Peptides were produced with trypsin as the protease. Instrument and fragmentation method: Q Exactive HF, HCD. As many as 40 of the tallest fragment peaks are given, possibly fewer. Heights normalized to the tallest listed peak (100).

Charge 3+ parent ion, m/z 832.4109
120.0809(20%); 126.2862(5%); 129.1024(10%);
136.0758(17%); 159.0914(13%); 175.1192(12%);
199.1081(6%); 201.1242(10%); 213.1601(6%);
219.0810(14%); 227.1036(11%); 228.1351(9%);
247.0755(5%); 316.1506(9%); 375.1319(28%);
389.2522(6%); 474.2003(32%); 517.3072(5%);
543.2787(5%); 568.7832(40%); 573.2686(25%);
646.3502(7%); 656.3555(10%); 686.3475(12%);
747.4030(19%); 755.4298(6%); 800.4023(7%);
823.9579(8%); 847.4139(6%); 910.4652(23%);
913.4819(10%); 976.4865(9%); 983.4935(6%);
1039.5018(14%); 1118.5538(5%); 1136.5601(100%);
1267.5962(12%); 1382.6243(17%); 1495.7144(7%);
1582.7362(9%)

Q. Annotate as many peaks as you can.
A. y1 = 175.1192 | y3 = 389.2522 | y4 = 517.3072 | y5 = 646.3502 | y6 = 747.4030 | y7 = 910.4652 | y8 = 1039.5018 | y9 = 1136.5601 | y9^2+ = 568.7832 | y10 = 1267.5962 | y11 = 1382.6243 | y12 = 1495.7144 | y13 = 1582.7362 | b2 = 247.0755 | b3 = 375.1319 | b4 = 474.2003 | b5 = 573.2686 | b6 = 686.3475 | b8 = 800.4023 | b9 = 913.4819 | y9-18 = 1118.5538 | b10-17 = 983.4935 | a2 = 219.0810 | int PE-28 = 199.1081 | int LS = 201.1242 | int VI = 213.1601 | int PE = 227.1036 | int QV = 228.1351 | int SLD = 316.1506 | imm(Y) = 136.0758

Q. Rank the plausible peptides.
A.
1. DMQVVIGGLSLDMPEYTEQTLR	0.99

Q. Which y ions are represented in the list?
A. y1, y3, y4, y5, y6, y7, y8, y9, y10, y11, y12 and y13.

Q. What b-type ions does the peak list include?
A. b2, b3, b4, b5, b6, b8 and b9.